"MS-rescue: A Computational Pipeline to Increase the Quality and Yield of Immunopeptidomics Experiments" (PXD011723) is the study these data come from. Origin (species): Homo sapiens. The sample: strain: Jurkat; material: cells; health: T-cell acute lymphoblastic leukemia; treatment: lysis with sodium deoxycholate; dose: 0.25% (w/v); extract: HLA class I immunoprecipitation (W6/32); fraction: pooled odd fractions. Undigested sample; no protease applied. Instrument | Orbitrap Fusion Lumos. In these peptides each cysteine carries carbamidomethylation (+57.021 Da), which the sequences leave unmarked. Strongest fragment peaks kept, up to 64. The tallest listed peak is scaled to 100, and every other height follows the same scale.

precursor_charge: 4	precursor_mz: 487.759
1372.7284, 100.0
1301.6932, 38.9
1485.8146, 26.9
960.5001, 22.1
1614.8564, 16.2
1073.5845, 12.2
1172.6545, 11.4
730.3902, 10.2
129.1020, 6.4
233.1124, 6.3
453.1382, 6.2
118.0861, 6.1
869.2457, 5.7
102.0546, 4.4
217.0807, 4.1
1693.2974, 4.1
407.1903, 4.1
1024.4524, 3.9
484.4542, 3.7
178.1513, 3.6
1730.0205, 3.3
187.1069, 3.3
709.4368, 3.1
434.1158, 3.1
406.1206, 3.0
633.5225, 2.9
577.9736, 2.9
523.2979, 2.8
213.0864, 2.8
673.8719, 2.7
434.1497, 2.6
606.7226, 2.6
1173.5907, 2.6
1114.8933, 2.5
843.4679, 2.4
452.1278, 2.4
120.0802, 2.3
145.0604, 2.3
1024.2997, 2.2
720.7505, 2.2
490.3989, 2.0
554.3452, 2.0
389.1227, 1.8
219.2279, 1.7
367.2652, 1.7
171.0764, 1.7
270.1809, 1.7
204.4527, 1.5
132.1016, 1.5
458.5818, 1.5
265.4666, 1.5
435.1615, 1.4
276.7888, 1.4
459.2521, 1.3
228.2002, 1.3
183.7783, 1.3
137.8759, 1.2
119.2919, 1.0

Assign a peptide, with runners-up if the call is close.
* PKDRPSAAHIVEALETDV (0.95)

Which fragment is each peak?
102.0546 = Imm-E, 118.0861 = y1, 217.0807 = internal TD, 233.1124 = y2, 960.5001 = b9, 1073.5845 = b10, 1172.6545 = b11, 1301.6932 = b12, 1372.7284 = b13, 1485.8146 = b14, 1614.8564 = b15

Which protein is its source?
Lymphokine-activated killer T-cell-originated protein kinase (PBK, Q96KB5), residues 305 to 322.

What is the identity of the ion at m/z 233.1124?
Assignment for m/z 233.1124: y2, i.e. the last 2 residues (DV), charge 1+.

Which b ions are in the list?
b9, b10, b11, b12, b13, b14 and b15.